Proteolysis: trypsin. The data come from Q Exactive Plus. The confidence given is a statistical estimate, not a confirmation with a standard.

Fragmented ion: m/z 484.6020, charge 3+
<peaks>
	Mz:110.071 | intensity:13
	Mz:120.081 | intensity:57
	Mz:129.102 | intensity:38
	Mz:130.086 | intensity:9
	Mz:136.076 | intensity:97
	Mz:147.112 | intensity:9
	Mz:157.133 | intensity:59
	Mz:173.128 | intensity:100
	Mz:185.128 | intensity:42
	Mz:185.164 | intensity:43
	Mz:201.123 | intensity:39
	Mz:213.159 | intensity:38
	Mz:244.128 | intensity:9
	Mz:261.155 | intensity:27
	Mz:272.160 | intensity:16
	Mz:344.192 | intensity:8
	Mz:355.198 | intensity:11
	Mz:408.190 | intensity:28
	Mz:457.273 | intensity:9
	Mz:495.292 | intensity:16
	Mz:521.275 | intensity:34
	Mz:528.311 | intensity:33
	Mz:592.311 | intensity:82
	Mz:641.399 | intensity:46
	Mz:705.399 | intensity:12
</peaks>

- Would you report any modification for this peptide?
  Yes - oxidation on M12.

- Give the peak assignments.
  y1+ +K at 147.112, y2+ +N at 261.155, y3+ +M(+15.99) at 408.190, y4+ +L at 521.275, y5+ +A at 592.311, y6+ +L at 705.399, b2+ +TV at 201.123, b3+ +A at 272.160, y1-H2O+ at 129.102, y1-NH3+ at 130.086, y2-NH3+ at 244.128, y3-CH4SO+ at 344.192, y4-CH4SO+ at 457.273, y5-CH4SO+ at 528.311, y6-CH4SO+ at 641.399, b6-H2O+ at 495.292, a2+ at 173.128, int. AI-CO at 157.133, int. AI at 185.128, Y immonium at 136.076

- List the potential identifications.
  TVAIAGYALALM(+15.99)NK (0.99)

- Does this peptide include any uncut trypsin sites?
  Missed cleavages: none.

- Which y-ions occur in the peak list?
  y1, y2, y3, y4, y5 and y6.

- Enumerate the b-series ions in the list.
  b2 and b3.